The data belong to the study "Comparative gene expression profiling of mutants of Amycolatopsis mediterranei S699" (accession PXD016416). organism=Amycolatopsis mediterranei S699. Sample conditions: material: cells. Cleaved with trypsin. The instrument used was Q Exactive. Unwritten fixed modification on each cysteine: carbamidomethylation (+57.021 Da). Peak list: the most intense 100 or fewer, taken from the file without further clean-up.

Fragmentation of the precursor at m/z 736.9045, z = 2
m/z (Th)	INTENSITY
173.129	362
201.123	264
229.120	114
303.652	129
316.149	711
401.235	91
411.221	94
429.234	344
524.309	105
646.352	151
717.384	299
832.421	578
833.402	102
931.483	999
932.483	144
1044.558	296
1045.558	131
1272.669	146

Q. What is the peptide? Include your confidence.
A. SIDLLVDAAELASR [confident, 99%]

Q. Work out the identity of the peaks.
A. y9 = 931.48 | b3 = 316.15 | y8 = 832.42 | a2 = 173.13 | b4 = 429.23 | y7 = 717.38 | y10 = 1044.56 | b2 = 201.12 | y6 = 646.35 | y12 = 1272.67 | y9 isotope = 932.48 | y10 isotope = 1045.56 | ID internal = 229.12 | b5-18 = 524.31 | b4-18 = 411.22 | a4 = 401.24

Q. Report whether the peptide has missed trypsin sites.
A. Missed sites: 0.

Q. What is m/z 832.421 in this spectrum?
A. You are looking at y8 at m/z 832.421, which corresponds to the last 8 residues (DAAELASR), charge 1+.

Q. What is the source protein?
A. Dihydroxy-acid dehydratase (ilvD, A0A9R0P4I8), residues 517 to 530.

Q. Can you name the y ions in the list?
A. y6, y7, y8, y9, y10 and y12.